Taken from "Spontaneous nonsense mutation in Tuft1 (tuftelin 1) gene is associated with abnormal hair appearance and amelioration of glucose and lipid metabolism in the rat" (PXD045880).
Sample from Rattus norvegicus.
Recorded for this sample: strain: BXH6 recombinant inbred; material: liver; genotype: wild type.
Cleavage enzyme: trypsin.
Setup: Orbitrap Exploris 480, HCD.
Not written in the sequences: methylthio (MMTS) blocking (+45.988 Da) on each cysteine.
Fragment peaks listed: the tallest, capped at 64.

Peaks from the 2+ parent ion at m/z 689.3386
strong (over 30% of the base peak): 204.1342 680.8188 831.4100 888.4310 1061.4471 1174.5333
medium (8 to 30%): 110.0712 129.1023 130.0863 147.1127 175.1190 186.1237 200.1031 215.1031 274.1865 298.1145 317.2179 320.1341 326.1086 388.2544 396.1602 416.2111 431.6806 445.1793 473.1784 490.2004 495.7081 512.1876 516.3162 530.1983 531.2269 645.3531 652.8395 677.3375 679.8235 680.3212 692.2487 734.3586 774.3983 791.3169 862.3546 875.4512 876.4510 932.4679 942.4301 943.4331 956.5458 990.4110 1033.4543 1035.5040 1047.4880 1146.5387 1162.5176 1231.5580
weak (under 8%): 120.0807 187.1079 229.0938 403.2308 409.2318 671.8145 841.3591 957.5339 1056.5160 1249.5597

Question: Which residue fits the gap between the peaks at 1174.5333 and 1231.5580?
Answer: Gap 57.0247: glycine (G), residue mass 57.0215.

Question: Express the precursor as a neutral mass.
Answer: By the relation M = (m/z − 1.00728) × 2, M is 1376.663 Da.

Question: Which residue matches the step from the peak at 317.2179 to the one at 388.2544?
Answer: gap=71.0365; residue=alanine (A); residue mass=71.0371

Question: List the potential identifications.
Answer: RQCEEVAQALGK
Chance of being right: 0.99

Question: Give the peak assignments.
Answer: 129.10 y1-H2O+, 130.09 y1-NH3+, 147.11 y1+, 186.12 y2-H2O+, 187.11 y2-NH3+, 204.13 y2+, 317.22 y3+, 388.25 y4+, 396.16 b6++, 431.68 b7++, 495.71 b8++, 516.32 y5+, 531.23 b9++, 680.82 prec-NH3++, 692.25 b5+, 791.32 b6+, 862.35 b7+, 990.41 b8+, 1033.45 a9+, 1061.45 b9+, 1146.54 a10+, 1174.53 b10+, 1231.56 b11+
Probably mixed in: ESDDGTEELEVR (2+, m/z 689.80): 175.12 y1+, 274.19 y2+, 403.23 y3+, 645.35 y5+, 774.40 y6+, 875.45 y7+, 932.47 y8+, 1047.49 y9+, 1162.52 y10+, 1249.56 y11+